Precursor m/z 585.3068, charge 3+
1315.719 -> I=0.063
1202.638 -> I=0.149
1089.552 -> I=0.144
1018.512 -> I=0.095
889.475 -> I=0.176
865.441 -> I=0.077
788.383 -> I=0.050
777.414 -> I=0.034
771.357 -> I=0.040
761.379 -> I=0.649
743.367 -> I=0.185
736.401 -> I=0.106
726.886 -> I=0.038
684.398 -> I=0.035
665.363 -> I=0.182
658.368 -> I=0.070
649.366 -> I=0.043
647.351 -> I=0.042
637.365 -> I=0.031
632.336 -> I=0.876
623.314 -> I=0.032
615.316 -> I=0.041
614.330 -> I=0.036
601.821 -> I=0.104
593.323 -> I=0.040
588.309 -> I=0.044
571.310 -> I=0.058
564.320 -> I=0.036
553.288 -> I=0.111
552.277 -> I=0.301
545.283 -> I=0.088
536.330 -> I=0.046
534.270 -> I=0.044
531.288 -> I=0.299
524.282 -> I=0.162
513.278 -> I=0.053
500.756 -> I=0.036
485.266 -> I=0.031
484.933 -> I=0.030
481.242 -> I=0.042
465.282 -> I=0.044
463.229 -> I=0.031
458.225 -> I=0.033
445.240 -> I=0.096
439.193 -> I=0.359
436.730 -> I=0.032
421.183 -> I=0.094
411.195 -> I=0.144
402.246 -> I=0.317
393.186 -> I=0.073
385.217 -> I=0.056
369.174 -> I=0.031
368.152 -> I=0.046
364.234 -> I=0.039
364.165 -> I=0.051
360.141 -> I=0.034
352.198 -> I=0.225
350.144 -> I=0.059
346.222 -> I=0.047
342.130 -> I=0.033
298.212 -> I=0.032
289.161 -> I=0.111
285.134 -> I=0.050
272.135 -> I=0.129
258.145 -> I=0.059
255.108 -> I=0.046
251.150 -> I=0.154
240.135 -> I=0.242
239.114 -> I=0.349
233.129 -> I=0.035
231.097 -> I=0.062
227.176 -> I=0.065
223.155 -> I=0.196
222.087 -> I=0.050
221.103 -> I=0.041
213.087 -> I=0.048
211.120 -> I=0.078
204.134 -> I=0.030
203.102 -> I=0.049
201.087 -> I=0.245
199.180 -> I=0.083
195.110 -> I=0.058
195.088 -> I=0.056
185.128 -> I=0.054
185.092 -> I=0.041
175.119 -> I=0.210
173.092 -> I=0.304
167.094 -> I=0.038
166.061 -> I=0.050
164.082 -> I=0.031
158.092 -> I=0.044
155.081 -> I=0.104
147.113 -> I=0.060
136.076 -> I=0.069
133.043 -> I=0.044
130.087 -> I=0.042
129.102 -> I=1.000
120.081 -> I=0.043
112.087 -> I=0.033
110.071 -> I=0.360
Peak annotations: imm(H) (110.071), imm(R-NH3) (112.087), y(1)-NH3 (158.092), a(2) (173.092), y(1) (175.119), int LA (185.128), int IL-CO (199.180), b(2) (201.087), int ET-CO (203.102), int TH-CO (211.120), int ET-H2O (213.087), int TH-H2O (221.103), int HI-CO (223.155), int IL (227.176), int ET (231.097), int TH (239.114), int EK-H2O (240.135), int HI (251.150), int EK (258.145), y(2)-NH3 (272.135), y(2) (289.161), int ILA (298.212), int ETE-H2O (342.130), int THI (352.198), int ETE (360.141), int HIL (364.234), y(3)-NH3 (385.217), y(3) (402.246), b(4)-H2O (421.183), y(7)-NH3++ (436.730), b(4) (439.193), y(7)++ (445.240), int AEKE (458.225), int THIL (465.282), int ETHI (481.242), y(12)+++ (484.933), y(12)+++ M+1 (485.266), y(8)-H2O++ (500.756), y(4)-H2O (513.278), a(5) (524.282), y(4) (531.288), b(5)-H2O (534.270), y(9)++ (545.283), b(5) (552.277), y(10)++ (601.821), y(5)-H2O (614.330), y(5) (632.336), a(6) (637.365), b(6)-H2O (647.351), y(11)++ (658.368), b(6) (665.363), y(12)++ (726.886), b(7) (736.401), y(6)-H2O (743.367), y(6) (761.379), y(13)++ (777.414), b(8) (865.441), y(7) (889.475), y(8) (1018.512), y(9) (1089.552), y(10) (1202.638), y(11) (1315.719)
Candidate: AETHILAEKETEINR
Reliability: near certain
Monoisotopic mass: 1752.9006 Da
Precursor error: -1.2 ppm
Intensity explained: 74%
Bonds covered: 13 of 14
Precursor neutral mass: 1752.899 Da

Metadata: Recorded for this sample: run type: standard. The spectra were recorded with HCD fragmentation. Sample: chemically synthesised peptides.